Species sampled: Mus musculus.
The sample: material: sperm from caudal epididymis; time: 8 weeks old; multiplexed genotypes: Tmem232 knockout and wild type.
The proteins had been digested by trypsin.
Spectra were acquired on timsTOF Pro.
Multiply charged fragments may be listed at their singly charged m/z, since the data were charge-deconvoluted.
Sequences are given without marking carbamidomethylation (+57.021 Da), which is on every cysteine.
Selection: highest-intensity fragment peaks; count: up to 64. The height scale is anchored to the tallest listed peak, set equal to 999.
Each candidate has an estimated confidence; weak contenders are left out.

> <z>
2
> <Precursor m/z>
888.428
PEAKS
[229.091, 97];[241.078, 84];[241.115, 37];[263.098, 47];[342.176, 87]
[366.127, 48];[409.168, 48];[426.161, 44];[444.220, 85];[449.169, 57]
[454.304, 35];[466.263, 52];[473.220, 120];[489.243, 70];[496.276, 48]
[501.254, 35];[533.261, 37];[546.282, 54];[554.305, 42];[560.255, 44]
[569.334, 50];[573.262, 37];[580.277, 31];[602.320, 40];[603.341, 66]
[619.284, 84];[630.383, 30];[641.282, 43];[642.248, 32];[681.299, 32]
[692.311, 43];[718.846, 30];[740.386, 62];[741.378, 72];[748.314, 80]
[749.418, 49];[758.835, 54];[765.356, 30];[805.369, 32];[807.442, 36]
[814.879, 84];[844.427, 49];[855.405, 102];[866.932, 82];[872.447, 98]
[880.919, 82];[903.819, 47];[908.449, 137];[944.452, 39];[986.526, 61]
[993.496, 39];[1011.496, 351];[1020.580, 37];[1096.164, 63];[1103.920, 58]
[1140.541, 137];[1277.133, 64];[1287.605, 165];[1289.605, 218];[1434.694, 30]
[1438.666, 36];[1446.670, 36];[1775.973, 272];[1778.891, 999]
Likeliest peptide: NNLFFEGVDWEHIR
Chance of being right: 99%
Modified residues: none; Bond coverage: 8 of 13; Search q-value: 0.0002; Source protein: Serine/threonine-protein kinase 38 (Stk38, Q91VJ4); Protein positions: 378-391; Precursor neutral mass: 1774.841 Da
Peak assignments: 229.091 b2 | 342.176 b3 | 489.243 b4 | 554.305 y4 | 619.284 b5-NH3 | 740.386 y5 | 765.356 b6 | 855.405 y6 | 993.496 y8-H2O | 1011.496 y8 | 1140.541 y9 | 1287.605 y10 | 1434.694 y11